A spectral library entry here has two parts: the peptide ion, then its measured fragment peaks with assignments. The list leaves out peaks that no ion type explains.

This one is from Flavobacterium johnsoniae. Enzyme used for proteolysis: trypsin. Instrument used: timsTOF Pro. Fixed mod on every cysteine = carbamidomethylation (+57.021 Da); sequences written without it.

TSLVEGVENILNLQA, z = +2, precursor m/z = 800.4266
686.369 1.000 <b7>
929.439 0.473 <b9>
1042.548 0.432 <b10>
284.160 0.335 <b3-H2O>
1382.757 0.314 <b13>
541.305 0.311 <y5-NH3>
658.381 0.279 <a7>
911.456 0.262 <b9-H2O>
1155.637 0.247 <b11>
668.364 0.226 <b7-H2O>
815.414 0.221 <b8>
401.240 0.195 <b4>
1269.680 0.183 <b12>
587.308 0.183 <b6>
1182.596 0.162 <y11-NH3>
373.248 0.158 <a4>
383.235 0.141 <b4-H2O>
785.445 0.116 <y7>
Posterior probability: 99%

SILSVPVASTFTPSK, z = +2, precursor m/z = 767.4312
1034.554 1.000 <y10>
383.228 0.214 <b4-H2O>
482.298 0.193 <b5-H2O>
1133.626 0.079 <y11>
401.241 0.078 <b4>
1220.656 0.069 <y12>
314.208 0.061 <b3>
500.307 0.048 <b5>
331.197 0.036 <y3>
937.515 0.034 <y9>
472.312 0.034 <a5>
838.426 0.033 <y8>
432.248 0.032 <y4>
1333.734 0.025 <y13>
667.373 0.019 <y13++>
579.311 0.016 <y5>
680.357 0.014 <y6>
1016.536 0.012 <y10-H2O>
758.417 0.010 <precursor-H2O++>
Posterior probability: 99%

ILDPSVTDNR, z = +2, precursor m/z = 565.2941
788.389 1.000 <y7>
903.414 0.408 <y8>
505.236 0.190 <y4>
604.299 0.150 <y5>
691.333 0.147 <y6>
342.201 0.103 <b3>
289.158 0.052 <y2>
508.761 0.035 <y9++>
500.233 0.033 <y9-NH3++>
300.119 0.025 <DPS internal>
452.212 0.024 <y8++>
Posterior probability: 99%